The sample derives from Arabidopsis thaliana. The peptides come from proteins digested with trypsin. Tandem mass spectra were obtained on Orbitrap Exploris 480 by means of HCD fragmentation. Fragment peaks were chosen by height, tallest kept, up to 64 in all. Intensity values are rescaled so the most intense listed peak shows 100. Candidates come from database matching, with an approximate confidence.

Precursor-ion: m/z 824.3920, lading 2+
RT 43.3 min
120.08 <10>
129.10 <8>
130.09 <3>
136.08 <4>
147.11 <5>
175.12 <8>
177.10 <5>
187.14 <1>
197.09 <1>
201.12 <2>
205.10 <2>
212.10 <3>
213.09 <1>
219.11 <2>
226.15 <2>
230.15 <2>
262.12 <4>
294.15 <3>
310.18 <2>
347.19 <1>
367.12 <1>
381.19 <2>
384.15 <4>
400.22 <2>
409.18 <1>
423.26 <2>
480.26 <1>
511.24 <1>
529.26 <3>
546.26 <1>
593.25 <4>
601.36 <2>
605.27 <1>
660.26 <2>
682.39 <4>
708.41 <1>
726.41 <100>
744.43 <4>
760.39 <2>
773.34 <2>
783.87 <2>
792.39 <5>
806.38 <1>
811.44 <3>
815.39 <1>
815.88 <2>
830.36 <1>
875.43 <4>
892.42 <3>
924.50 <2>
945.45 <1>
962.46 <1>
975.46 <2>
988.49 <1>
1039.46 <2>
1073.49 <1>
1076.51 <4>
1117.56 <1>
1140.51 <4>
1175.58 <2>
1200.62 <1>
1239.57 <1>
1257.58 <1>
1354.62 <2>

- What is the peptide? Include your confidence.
  PNGDFELGPKPSDM[Oxidation]K
Probability correct: 90%
Next best: none

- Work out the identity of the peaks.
  120.08 = immonium F; 129.10 = y1-H2O; 792.39 = prec-CH4SO²⁺; 147.11 = y1; 593.25 = y5; 875.43 = y8; 384.15 = b4; 529.26 = y5-CH4SO; 212.10 = b2; 294.15 = y2; 130.09 = y1-NH3; 815.88 = prec-NH3²⁺; 1354.62 = b13; 660.26 = b6; 773.34 = b7; 230.15 = y2-CH4SO; 815.39 = prec-H2O²⁺; 1117.56 = y10; 1200.62 = y11-CH4SO; 367.12 = b4-NH3; 830.36 = b8